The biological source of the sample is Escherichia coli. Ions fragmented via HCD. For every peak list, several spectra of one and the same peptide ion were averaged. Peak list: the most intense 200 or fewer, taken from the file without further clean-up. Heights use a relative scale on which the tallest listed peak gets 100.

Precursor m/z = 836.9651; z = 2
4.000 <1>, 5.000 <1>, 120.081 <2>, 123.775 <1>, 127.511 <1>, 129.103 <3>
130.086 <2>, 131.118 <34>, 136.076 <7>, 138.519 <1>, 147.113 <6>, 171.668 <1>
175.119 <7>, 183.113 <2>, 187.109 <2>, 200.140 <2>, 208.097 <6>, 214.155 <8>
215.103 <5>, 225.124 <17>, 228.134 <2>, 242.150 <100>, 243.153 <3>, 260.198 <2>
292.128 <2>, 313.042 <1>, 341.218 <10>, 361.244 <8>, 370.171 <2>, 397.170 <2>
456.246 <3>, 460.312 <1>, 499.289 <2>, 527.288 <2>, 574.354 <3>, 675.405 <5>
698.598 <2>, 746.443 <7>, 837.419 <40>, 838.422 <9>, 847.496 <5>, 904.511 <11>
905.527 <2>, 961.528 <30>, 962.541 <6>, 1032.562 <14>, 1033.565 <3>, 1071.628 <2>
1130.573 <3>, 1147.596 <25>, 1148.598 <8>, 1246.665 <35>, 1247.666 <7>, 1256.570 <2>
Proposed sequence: GKLQVN[Deamidated]AGGTATNVTLK, 0.99
Modifications: deamidation on N6
Formula: C71H125N21O25
Intensity explained: 69%
Bonds covered: 13 of 16
Residues the ladder does not order: G1-Q4
Peak assignments: internal-LQ (242.150), y13 (1246.665), y10 (961.528), y12 (1147.596), y11 (1032.562), y9 (904.511), internal-LQV (341.218), y3 (361.244), internal-LQ-CO (214.155), y12 isotope (1148.598), y13 isotope (1247.666), y7 (746.443), y1 (147.113), y10 isotope (962.541), y6 (675.405), internal-VN[Deamidated] (215.103), y8 (847.496), y12-NH3 (1130.573), y1-H2O (129.103), y11 isotope (1033.565), internal-LQVN[Deamidated] (456.246), internal-LQ isotope (243.153), y5 (574.354), y2 (260.198), internal-QV (228.134), y1-NH3 (130.086), internal-QV-CO (200.140), y9 isotope (905.527), internal-VN[Deamidated]-CO (187.109), y4 (460.312)